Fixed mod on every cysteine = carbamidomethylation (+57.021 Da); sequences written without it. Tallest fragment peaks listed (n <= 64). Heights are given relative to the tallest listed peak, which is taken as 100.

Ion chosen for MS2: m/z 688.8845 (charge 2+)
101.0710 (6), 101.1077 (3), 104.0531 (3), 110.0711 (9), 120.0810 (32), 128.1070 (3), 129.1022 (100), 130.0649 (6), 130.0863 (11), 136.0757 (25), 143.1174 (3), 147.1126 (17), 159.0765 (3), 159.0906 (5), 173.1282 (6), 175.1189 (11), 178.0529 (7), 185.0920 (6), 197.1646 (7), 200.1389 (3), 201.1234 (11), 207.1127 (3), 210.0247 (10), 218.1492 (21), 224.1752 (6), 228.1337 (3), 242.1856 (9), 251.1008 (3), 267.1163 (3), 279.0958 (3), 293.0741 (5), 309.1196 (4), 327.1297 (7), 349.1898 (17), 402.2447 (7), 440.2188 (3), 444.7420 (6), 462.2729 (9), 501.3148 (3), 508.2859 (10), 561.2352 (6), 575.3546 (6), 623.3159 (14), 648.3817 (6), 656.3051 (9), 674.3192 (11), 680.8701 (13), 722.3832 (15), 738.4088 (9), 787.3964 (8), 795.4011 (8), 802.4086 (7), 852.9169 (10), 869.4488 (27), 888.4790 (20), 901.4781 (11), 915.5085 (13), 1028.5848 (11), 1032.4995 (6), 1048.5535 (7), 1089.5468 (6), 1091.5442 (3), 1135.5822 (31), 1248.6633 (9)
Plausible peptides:
1) KLSFYYLIMAK: 99%
Mods: none | Formula: C68H105N13O15S | Calculated mass: 1375.7574 Da | Intensity explained: 56% | Protein: Alpha-2-macroglobulin (A2M, P01023) | Residues: 492-502 | Protein's organism: Homo sapiens | Observed mass: 1375.754 Da | Order not shown by the fragments: none
Annotation: y1+ = 147.1126, y2+ = 218.1492, y3+ = 349.1898, y4+ = 462.2729, y5+ = 575.3546, y6+ = 738.4088, y7+ = 901.4781, y8+ = 1048.5535, y9+ = 1135.5822, y10+ = 1248.6633, b2+ = 242.1856, b6+ = 802.4086, b7+ = 915.5085, b8+ = 1028.5848, y1-H2O+ = 129.1022, y1-NH3+ = 130.0863, y2-H2O+ = 200.1389, y2-NH3+ = 201.1234, b2-H2O+ = 224.1752, a1+ = 101.1077, internal YYL = 440.2188, internal SFYY = 561.2352, Imm-M = 104.0531, Imm-F = 120.0810, Imm-Y = 136.0757

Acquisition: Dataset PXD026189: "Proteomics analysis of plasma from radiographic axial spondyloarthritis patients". Species sampled: Homo sapiens. Recorded for this sample: material: depleted plasma; treatment: adalimumab; clinical group: axial spondyloarthritis, non-responder. The protease here was trypsin. Acquired on Q Exactive HF.